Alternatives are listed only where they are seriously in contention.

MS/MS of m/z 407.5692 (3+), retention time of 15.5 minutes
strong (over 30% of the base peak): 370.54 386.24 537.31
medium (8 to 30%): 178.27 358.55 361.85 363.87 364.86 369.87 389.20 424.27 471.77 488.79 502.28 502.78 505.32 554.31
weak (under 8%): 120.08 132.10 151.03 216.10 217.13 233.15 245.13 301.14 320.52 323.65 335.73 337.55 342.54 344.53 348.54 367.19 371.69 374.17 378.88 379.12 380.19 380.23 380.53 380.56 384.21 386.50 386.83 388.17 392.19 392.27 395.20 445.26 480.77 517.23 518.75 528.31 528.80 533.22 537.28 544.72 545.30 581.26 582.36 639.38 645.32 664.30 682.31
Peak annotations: 120.08 F immonium, 132.10 y(1), 217.13 a(2), 245.13 b(2), 358.55 y(8)+++, 374.17 b(3), 386.24 parent-CH4SO+++, 392.27 y(6)-CH4SO++, 424.27 y(6)++, 488.79 y(7)++, 505.32 y(8)-CH4SO++, 528.31 y(8)-H2O++, 528.80 y(8)-NH3++, 537.31 y(8)++, 545.30 b(8)++
Peptide: FPEKRRM[+15.9949]KL
Confidence: secure, 99%
Modifications: oxidation on M7
Molecular formula: C54H93N17O13S
Explained intensity: 44%
Cleavages seen: 4 of 8
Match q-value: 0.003
Protein: Helicase MOV-10 (MOV10, Q9HCE1)
Protein positions: 87-95

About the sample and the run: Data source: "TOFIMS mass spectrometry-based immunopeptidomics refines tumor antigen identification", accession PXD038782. Sample: Homo sapiens. Experimental condition: extract: HLA ligand immunoaffinity purification; method: Orbitrap Fusion Lumos DDA. Measurement was carried out with no protease digestion. Which fragmentation method? CID.